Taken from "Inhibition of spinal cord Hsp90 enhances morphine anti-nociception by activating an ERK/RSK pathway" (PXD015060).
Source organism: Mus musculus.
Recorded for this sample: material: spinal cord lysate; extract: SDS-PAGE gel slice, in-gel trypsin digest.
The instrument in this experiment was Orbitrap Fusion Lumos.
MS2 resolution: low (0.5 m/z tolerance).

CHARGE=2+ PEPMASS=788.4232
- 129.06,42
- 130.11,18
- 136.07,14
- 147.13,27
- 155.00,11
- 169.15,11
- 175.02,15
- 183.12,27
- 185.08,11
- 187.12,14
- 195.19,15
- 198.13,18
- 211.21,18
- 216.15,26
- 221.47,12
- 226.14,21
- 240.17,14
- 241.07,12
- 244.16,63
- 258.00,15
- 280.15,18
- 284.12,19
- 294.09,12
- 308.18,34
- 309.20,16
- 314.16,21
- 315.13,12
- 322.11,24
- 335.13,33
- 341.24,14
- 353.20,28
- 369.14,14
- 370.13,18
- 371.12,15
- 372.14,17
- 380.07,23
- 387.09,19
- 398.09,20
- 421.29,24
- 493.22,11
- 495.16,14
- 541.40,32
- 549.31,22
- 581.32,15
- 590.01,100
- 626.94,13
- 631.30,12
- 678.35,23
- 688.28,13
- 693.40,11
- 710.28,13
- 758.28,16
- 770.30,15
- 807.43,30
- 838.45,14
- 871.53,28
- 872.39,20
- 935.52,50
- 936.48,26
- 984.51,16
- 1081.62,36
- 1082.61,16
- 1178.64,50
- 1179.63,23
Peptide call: (-18.01)-EATNPPIIQEEKPK
Confidence: 99%
Alternative assignments: none found
Calculated mass: 1574.8304 Da; Source protein: Protein disulfide-isomerase A3 (Pdia3, P27773); Neutral mass: 1574.832 Da; Order not fixed by the main ion series: E1-A2, Q9-E11
Annotation:
y1-H2O: 129.06
y1: 147.13
a2: 155.00
b2: 183.12
y2-H2O: 226.14
y2: 244.16
b3: 284.12
a4: 370.13
y3: 372.14
b4-H2O: 380.07
b4: 398.09
b5: 495.16
y9 2+: 541.40
y10 2+: 590.01
y6: 758.28
y7: 871.53
y7 iso1: 872.39
y8: 984.51
y9: 1081.62
y9 iso1: 1082.61
y10: 1178.64
y10 iso1: 1179.63